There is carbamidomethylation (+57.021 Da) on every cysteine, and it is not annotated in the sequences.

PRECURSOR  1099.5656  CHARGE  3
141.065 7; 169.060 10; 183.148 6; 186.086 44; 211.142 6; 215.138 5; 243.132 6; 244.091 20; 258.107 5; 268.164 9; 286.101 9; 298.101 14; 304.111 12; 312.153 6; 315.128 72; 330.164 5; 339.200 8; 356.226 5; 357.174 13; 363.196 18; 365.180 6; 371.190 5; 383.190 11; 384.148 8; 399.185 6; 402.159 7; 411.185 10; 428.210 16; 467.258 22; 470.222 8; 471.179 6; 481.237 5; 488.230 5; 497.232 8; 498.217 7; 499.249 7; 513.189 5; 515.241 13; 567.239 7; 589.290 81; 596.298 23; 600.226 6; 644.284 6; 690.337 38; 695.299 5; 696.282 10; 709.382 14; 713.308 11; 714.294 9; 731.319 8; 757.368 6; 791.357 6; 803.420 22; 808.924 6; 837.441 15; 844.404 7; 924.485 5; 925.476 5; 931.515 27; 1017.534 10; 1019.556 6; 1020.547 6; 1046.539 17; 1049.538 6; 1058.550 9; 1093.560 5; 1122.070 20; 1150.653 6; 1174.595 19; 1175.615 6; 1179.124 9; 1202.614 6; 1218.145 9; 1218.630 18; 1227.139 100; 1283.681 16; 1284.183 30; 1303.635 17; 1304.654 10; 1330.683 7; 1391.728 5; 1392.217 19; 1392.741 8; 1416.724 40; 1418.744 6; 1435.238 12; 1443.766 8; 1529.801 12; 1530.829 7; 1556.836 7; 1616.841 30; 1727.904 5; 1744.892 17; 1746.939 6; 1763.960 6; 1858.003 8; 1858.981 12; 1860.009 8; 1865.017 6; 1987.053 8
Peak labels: {"363.196": "y3", "589.290": "y5", "690.337": "y6", "803.420": "y7", "931.515": "y8", "1046.539": "y9", "1174.595": "y10", "1303.635": "y11", "1416.724": "y12", "1529.801": "y13", "1616.841": "y14", "808.924": "y14++", "1744.892": "y15", "1093.560": "y19++", "1122.070": "y20++", "1227.139": "y22++", "1283.681": "y23++", "1391.728": "y25++", "1435.238": "y26++", "186.086": "b2", "315.128": "b3", "428.210": "b4", "515.241": "b5", "731.319": "b7", "844.404": "b8", "1049.538": "y18-NH3++", "1218.145": "y22-H2O++", "1218.630": "y22-NH3++", "169.060": "b2-NH3", "298.101": "b3-NH3", "411.185": "b4-NH3", "497.232": "b5-H2O", "498.217": "b5-NH3", "713.308": "b7-H2O", "714.294": "b7-NH3", "183.148": "int(LP-CO)", "211.142": "int(LP)", "215.138": "int(LT)", "243.132": "int(EL)", "244.091": "int(NE)", "258.107": "int(QE)", "268.164": "int(PLG)", "286.101": "int(SSQ[Deamidated]-H2O)", "304.111": "int(SSQ[Deamidated])", "312.153": "int(ELS-H2O)", "330.164": "int(ELS)", "339.200": "int(PLGA)", "357.174": "int(NEL)", "371.190": "int(QEL)", "467.258": "int(PLGAQ)", "499.249": "int(QELQ)", "596.298": "int(PLGAQE)", "1284.183": "y23++ M+1"}
Best candidate: ANELSSQ[Deamidated]LPLGAQELQSILEQDKLTPESTR
Match confidence: near certain
Elemental formula: C140H234N38O53
Calculated monoisotopic mass: 3295.6783 Da
From protein: Titin (TTN, Q8WZ42)
Position in protein: 3783-3812
Observed mass: 3295.675 Da

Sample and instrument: This sample is of Homo sapiens origin. Experimental condition: clinical group: histologically normal; time: fetal; material: heart; extract: basic reversed-phase peptide fractionation; method: basic reversed-phase fractionation, LTQ Orbitrap Elite; fraction: 07. Digestion was done with trypsin. Peptide fragmentation: HCD.